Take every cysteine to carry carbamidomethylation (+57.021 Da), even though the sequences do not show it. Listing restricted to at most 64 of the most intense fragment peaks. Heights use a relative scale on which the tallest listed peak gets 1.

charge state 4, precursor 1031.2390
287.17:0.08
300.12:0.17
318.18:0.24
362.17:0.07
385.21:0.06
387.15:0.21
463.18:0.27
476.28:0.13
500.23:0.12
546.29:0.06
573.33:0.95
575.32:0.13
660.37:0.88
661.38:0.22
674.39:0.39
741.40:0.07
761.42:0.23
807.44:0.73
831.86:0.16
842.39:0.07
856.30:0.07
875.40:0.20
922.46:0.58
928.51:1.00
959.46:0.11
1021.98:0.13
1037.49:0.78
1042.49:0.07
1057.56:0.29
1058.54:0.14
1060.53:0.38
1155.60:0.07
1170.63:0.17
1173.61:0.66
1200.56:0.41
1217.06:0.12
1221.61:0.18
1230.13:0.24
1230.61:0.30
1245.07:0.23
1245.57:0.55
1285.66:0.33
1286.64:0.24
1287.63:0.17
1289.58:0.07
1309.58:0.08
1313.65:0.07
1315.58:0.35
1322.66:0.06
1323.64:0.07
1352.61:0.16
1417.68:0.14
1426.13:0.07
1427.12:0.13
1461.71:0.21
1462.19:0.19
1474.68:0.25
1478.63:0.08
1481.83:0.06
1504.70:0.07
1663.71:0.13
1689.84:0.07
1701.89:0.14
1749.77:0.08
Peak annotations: y4 (476.28); y5 +P (573.33); y5 2+ (287.17); y6 +S (660.37); y7 +F (807.44); y8 +D (922.46); y9 +D (1037.49); y10 +Y (1200.56); y11 +D (1315.58); y12 +Y (1478.63); y14 2+ +PS (831.86); y15 +S (1749.77); y15 2+ (875.40); y23 2+ (1245.07); y25 2+ +SQ (1352.61); y26 2+ +F (1426.13); y27 2+ +P (1474.68); b6 (674.39); b7 +S (761.42); b10 +PSD (1060.53); b11 +I (1173.61); b16 (1689.84); b24 2+ (1230.13); b11-H2O (1155.60); b24-NH3 2+ (1221.61); b26-NH3 2+ (1313.65); int(PSD) (300.12); int(FGI) (318.18); int(ISPS) (385.21); int(SPSD) (387.15); int(PSYD) (463.18); y23 2+ 13C (1245.57)
Peptide candidates:
  VKEFGISPSDIPFSQGGGSRPDLSPSYDYDDFSPSITR as its M+1 isotope: 0.25
  VKEFGISPSDIPFSQ[+0.9840]GGGSRPDLSPSYDYDDFSPSITR: 0.10
Precursor neutral mass: 4120.927 Da (M+1 peak)

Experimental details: Species sampled: Mus musculus. Experimental condition: material: whole brain; genotype: microglia-specific Grb2 knockout (Cx3cr1-Cre Grb2 fl/fl); health: hydrocephalus. The protease here was trypsin. Mass spectrometer: Q Exactive Plus. Fragmentation method: HCD.